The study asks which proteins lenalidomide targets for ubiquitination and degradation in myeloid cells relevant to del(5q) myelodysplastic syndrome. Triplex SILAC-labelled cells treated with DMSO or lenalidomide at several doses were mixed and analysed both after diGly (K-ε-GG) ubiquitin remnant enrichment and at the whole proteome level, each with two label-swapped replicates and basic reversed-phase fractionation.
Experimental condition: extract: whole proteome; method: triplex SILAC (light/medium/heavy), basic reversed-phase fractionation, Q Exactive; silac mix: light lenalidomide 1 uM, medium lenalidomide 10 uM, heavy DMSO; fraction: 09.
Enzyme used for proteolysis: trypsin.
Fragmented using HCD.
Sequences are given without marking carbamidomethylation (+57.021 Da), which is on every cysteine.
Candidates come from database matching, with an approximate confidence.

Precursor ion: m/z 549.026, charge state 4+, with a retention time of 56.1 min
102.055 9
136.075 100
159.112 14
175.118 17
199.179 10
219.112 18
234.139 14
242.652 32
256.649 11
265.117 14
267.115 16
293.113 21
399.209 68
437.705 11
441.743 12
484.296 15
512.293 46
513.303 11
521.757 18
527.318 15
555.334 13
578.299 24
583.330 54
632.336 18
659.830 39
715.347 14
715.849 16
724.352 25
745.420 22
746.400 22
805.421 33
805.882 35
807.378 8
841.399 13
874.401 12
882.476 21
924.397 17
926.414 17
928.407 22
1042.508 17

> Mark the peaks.
175.118 = y1 +R | 632.336 = y5 | 745.420 = y6 +L | 882.476 = y7 +H | 441.743 = y7++ | 1042.508 = y8 +C | 521.757 = y8++ | 578.299 = y9++ +L | 659.830 = y10++ +Y | 724.352 = y11++ +E | 805.882 = y12++ +Y | 841.399 = y13++ +A | 399.209 = b3 +RQN | 512.293 = b4 +I | 256.649 = b4++ | 583.330 = b5 +A | 746.400 = b6 +Y | 715.347 = y11-H2O++ | 484.296 = a4 | 555.334 = a5 | 265.117 = int YE-CO | 293.113 = int YE | 102.055 = imm. E | 136.075 = imm. Y | 715.849 = y11-H2O++ isotope

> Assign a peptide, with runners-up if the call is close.
RQNIAYEYLCHLEEAKR (99%)